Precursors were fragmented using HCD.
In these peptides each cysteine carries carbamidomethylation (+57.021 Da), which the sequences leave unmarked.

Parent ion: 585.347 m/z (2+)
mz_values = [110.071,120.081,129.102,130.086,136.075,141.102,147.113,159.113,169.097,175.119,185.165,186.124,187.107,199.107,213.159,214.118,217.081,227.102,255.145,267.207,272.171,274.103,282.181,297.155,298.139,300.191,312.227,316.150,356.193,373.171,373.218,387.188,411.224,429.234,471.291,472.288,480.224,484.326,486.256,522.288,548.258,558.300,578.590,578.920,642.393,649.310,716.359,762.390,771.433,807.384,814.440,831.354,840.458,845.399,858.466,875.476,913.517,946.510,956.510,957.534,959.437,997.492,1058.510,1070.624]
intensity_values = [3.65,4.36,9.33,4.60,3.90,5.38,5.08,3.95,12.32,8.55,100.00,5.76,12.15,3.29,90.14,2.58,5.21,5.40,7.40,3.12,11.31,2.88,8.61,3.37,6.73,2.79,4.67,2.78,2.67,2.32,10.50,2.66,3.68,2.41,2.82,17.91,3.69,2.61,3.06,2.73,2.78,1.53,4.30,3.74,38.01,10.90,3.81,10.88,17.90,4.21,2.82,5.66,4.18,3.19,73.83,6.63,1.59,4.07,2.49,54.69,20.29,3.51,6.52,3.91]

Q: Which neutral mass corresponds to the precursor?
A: 1168.679 Da, from (m/z − 1.00728) × 2.

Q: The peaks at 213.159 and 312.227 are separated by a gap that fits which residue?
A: Observed 99.068, residue mass 99.068, matched to valine (V).

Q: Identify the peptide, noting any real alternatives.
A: VLVSEGIVTPR 0.99

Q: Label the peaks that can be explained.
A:
175.119 → y1
272.171 → y2
373.218 → y3
472.288 → y4
642.393 → y6
771.433 → y7
858.466 → y8
957.534 → y9
1070.624 → y10
213.159 → b2
312.227 → b3
255.145 → y2-NH3
356.193 → y3-NH3
840.458 → y8-H2O
185.165 → a2
159.113 → internal VS-CO
169.097 → internal VS-H2O
187.107 → internal VS
199.107 → internal TP
217.081 → internal SE
274.103 → internal SEG
282.181 → internal LVS-H2O
298.139 → internal VSE-H2O
300.191 → internal LVS
316.150 → internal VSE
373.171 → internal VSEG
387.188 → internal SEGI
429.234 → internal LVSE

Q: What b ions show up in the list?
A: b2 and b3.